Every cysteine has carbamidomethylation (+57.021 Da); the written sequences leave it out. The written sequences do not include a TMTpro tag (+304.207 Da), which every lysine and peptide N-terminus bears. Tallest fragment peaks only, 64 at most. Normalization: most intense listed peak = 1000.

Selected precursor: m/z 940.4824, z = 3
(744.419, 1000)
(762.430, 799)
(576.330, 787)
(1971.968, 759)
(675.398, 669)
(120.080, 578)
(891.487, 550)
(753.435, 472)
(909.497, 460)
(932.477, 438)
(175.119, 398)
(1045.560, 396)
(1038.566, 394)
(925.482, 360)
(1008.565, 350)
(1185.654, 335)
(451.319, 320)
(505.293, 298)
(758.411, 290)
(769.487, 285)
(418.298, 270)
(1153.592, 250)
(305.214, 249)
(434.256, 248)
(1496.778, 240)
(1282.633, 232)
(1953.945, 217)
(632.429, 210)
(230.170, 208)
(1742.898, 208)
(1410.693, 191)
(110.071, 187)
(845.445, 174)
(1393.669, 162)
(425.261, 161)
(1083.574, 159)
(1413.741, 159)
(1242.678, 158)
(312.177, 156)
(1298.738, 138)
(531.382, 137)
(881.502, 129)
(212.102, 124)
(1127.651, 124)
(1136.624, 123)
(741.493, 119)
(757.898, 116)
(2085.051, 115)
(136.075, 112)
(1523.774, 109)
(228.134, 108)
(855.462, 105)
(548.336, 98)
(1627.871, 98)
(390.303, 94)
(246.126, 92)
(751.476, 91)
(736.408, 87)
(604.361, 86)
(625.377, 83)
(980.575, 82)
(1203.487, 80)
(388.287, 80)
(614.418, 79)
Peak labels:
175.119 y1 +R
312.177 y2 +H
425.261 y3 +L
625.377 y5 +TV
753.435 y6 +Q
925.482 y8 +GD
1038.566 y9 +L
1153.592 y10 +D
1282.633 y11 +E
1410.693 y12 +Q
1523.774 y13 +L
434.256 b1 +E
505.293 b2 +A
576.330 b3 +A
675.398 b4 +V
762.430 b5 +S
909.497 b6 +F
1008.565 b7 +V
1136.624 b8 +Q
736.408 y6-NH3
1393.669 y12-NH3
744.419 b5-H2O
891.487 b6-H2O
548.336 a3
881.502 a6
980.575 a7
228.134 internal VQ
110.071 imm. H
120.080 imm. F
305.214 intact tag
Match: EAAVSFVQCLQEDLGDQTVLHR 99%
PTMs: only the fixed ones | Bond coverage: 19 of 21 | Residues the ladder does not order: G15-D16, T18-V19

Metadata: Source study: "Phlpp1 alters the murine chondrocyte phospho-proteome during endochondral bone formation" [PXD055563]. Source organism: Mus musculus. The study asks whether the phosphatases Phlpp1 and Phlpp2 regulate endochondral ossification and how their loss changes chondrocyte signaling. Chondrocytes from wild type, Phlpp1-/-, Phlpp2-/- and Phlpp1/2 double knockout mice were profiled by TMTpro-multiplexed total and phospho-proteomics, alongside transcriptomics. The sample: material: chondrocytes; extract: total protein (unenriched); fraction: 01. The protease here was trypsin. MS instrument: Orbitrap Fusion Lumos.